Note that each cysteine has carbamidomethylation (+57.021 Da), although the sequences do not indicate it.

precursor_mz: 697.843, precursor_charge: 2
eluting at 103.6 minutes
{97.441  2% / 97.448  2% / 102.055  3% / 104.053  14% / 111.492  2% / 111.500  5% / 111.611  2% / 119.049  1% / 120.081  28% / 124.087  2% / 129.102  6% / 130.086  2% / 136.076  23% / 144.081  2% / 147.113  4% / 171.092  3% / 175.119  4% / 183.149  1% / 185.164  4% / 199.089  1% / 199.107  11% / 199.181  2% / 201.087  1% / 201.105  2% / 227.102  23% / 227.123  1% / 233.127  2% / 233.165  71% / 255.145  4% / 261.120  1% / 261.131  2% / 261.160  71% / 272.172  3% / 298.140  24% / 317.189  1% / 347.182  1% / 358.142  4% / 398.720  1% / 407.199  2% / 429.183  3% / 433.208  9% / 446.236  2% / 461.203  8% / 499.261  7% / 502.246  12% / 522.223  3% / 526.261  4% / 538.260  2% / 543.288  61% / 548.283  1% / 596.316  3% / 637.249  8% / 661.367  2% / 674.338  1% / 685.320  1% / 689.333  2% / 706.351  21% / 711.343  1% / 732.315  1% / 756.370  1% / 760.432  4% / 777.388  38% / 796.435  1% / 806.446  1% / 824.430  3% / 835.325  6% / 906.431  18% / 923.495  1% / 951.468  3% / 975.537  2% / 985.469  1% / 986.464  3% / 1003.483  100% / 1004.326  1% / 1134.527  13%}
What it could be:
  FLMPEAYPSSPR	99%
Modifications: none; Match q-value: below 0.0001; Protein's organism: Mus musculus; Observed mass: 1393.671 Da; Residues the ladder does not order: F1-L2
Fragment matches: 175.12 y1; 272.17 y2; 446.24 y4; 543.29 y5; 706.35 y6; 777.39 y7; 906.43 y8; 1003.48 y9; 502.25 y9²⁺; 1134.53 y10; 261.16 b2; 689.33 b6; 255.15 y2-NH3; 526.26 y5-NH3; 985.47 y9-H2O; 986.46 y9-NH3; 233.17 a2; 199.11 internal PE-CO; 201.09 internal EA; 227.10 internal PE; 298.14 internal PEA; 358.14 internal MPE; 429.18 internal MPEA; 461.20 internal PEAY; 102.06 imm E; 104.05 imm M; 120.08 imm F; 136.08 imm Y

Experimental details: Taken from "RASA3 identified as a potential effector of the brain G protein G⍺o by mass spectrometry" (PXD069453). Species: Mus musculus. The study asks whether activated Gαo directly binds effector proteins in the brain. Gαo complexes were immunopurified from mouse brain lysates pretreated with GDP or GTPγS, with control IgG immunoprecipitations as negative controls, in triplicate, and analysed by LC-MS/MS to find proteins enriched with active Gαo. The sample: material: whole brain lysate immunoprecipitate; treatment: anti-Gαo IP, GDP; dose: 100 µM nucleotide; extract: gel plug in-gel tryptic digest. Proteins were digested with trypsin. MS2 spectra: HCD, acquired on Q Exactive Plus.